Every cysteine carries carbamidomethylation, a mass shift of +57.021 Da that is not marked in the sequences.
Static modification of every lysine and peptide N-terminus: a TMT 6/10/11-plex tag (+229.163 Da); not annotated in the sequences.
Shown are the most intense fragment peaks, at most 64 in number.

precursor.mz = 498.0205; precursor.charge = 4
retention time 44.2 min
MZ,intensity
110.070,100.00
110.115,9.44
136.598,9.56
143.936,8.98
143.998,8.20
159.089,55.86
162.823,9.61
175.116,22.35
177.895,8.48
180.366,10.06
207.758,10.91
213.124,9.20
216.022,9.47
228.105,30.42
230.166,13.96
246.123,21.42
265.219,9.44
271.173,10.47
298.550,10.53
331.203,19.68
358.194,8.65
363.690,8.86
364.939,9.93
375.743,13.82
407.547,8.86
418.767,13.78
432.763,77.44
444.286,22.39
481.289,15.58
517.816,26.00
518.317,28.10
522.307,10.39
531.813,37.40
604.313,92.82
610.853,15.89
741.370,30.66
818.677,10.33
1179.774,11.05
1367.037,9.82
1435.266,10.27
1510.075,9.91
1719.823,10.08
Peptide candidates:
* KYNPTWHCIVGR	near certain, 99%
Modifications: only the fixed ones | Elemental formula: C85[13C]8H143N23[15N]2O21S | Theoretical neutral mass: 1988.0820 Da | Error: -14.6 ppm | Matched intensity: 58% | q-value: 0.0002 | Measured neutral mass: 1988.053 Da | Order not fixed by the main ion series: K1-Y2, V10-G11
Ion assignments:
immonium H: 110.070
immonium W: 159.089
y1: 175.116
whole tag: 230.166
y3: 331.203
b2 2+: 375.743
b3 2+: 432.763
y4: 444.286
b4 2+: 481.289
b5 2+: 531.813
y5: 604.313
y6: 741.370

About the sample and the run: Species of origin: Mus musculus. Sample details: run type: fraction series; material: striatum; mixed conditions: vehicle + L-dopa and sitagliptin + L-dopa; fraction: fraction 05. Cleavage enzyme: trypsin. Fragmentation by HCD; spectra measured on Orbitrap Exploris 240.